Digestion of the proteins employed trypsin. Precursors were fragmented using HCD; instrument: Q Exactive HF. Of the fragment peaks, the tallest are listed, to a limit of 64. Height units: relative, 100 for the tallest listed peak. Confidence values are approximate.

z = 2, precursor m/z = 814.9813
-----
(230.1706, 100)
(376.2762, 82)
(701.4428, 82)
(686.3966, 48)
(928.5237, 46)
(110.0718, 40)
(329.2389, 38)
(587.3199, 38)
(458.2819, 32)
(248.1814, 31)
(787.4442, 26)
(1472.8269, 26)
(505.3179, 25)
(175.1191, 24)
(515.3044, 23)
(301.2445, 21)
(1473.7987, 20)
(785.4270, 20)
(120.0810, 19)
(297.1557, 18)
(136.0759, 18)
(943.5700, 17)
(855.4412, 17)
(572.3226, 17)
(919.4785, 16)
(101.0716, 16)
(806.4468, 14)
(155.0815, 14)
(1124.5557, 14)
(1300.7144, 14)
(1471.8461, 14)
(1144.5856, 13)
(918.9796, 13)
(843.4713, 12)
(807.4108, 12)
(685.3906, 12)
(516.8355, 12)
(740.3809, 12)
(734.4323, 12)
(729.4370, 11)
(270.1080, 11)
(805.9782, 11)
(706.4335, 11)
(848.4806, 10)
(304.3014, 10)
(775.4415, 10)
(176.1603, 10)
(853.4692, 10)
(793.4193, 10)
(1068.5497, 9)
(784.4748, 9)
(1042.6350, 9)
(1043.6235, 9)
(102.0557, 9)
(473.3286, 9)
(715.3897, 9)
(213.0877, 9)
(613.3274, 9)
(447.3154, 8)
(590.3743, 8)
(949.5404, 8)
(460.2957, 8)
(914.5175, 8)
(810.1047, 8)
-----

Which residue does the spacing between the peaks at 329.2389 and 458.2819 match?
Gap 129.0430: glutamate (E), residue mass 129.0426.

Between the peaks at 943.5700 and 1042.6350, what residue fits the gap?
The interval measures 99.0650 and matches valine (V), residue mass 99.0684.

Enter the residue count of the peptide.
10 residues in total.

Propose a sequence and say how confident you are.
[+229.1629]-VEEVELPVEK[+229.1629]
Confidence in the match: 99%

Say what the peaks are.
whole tag at 230.1706 | y_1 at 376.2762 | y_4 at 701.4428 | b_4 at 686.3966 | b_6 at 928.5237 | b_1 at 329.2389 | b_3 at 587.3199 | b_2 at 458.2819 | y_2 at 505.3179 | a_1 at 301.2445 | y_6 at 943.5700 | y_9 at 1300.7144 | parent-H2O++ at 805.9782 | y_7 at 1042.6350 | imm. E at 102.0557